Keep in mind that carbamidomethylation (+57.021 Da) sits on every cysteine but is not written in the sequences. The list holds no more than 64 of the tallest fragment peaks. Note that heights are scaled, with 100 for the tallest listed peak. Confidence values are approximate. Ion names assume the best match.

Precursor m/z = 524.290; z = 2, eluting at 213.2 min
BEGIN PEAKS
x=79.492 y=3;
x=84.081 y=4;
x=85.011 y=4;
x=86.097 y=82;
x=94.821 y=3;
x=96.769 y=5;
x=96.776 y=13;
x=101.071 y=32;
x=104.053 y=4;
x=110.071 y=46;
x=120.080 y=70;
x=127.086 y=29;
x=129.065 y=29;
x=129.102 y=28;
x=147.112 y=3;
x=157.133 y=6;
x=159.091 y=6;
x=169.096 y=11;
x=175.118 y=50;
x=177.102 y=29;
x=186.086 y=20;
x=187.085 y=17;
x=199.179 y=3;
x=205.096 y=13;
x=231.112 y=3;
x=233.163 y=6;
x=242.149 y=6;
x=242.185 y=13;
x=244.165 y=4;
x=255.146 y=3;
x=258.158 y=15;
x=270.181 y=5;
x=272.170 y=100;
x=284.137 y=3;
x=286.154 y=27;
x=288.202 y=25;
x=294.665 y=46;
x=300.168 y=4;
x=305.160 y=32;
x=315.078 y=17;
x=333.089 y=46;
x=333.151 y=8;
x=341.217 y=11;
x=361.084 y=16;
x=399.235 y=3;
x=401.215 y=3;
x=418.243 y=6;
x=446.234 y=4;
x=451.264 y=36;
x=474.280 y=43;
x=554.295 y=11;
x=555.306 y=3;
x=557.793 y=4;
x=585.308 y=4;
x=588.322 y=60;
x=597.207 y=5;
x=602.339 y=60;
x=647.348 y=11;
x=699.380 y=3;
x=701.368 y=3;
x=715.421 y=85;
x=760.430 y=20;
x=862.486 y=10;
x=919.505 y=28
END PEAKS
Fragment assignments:
175.118	y1 +R
288.202	y2 +L
474.280	y3 +W
602.339	y4 +Q
715.421	y5 +L
862.486	y6 +F
919.505	y7 +G
129.065	b2 +GA
186.086	b3 +G
333.151	b4 +F
446.234	b5 +L
585.308	y4-NH3
101.071	a2
305.160	a4
418.243	a5
177.102	GF-CO internal
205.096	GF internal
242.149	LQ internal
300.168	WL internal
86.097	L/I immonium
120.080	F immonium
159.091	W immonium
Best candidate: GAGFLQWLR (near certain, 99%)
Intensity explained: 50%
Neutral mass: 1046.565 Da
Order taken from the database: G1-A2

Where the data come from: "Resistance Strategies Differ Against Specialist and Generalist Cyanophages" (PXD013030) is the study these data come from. Sample details: organism: Synechococcus; treatment: cyanophage infection. Protein cleavage by trypsin. Run on Q Exactive, fragmented with HCD.